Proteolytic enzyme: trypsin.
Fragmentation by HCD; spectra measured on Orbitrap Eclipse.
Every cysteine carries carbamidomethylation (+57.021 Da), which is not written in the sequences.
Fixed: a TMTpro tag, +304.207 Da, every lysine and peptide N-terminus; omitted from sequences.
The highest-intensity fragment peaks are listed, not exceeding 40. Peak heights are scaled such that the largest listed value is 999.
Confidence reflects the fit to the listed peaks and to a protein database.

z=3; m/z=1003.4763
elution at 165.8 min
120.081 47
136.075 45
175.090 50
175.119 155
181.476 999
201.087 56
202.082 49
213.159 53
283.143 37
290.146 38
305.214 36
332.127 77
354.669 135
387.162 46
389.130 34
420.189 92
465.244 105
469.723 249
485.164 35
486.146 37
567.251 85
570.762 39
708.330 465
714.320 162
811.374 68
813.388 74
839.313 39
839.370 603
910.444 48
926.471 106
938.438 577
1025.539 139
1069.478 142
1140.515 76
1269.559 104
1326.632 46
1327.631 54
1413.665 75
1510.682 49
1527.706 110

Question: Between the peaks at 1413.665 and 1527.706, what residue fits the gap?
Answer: Observed difference: 114.041. Matching residue: asparagine (N). Residue mass: 114.043.

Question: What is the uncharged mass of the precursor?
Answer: The calculation (m/z − 1.00728) × 3 returns 3007.407 Da.

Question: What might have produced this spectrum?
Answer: CQDMVMAELVNSGEDVLVFYNDR
Probability: 99%

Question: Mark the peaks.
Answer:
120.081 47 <Imm-F>
136.075 45 <Imm-Y>
175.090 50 <?>
175.119 155 <y1>
181.476 999 <?>
201.087 56 <internal-AE>
202.082 49 <internal-NS>
213.159 53 <internal-LV>
283.143 37 <?>
290.146 38 <y2>
305.214 36 <intact tag>
332.127 77 <internal-MAE>
354.669 135 <?>
387.162 46 <y3-17>
389.130 34 <internal-SGED>
420.189 92 <?>
465.244 105 <b1>
469.723 249 <?>
485.164 35 <?>
486.146 37 <?>
567.251 85 <y4>
570.762 39 <?>
708.330 465 <b3>
714.320 162 <y5>
811.374 68 <a4>
813.388 74 <y6>
839.313 39 <?>
839.370 603 <b4>
910.444 48 <a5>
926.471 106 <y7>
938.438 577 <b5>
1025.539 139 <y8>
1069.478 142 <b6>
1140.515 76 <b7>
1269.559 104 <b8>
1326.632 46 <y11>
1327.631 54 <y11 13C>
1413.665 75 <y12>
1510.682 49 <y13-17>
1527.706 110 <y13>

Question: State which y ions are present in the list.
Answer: y1, y2, y4, y5, y6, y7, y8, y11, y12 and y13.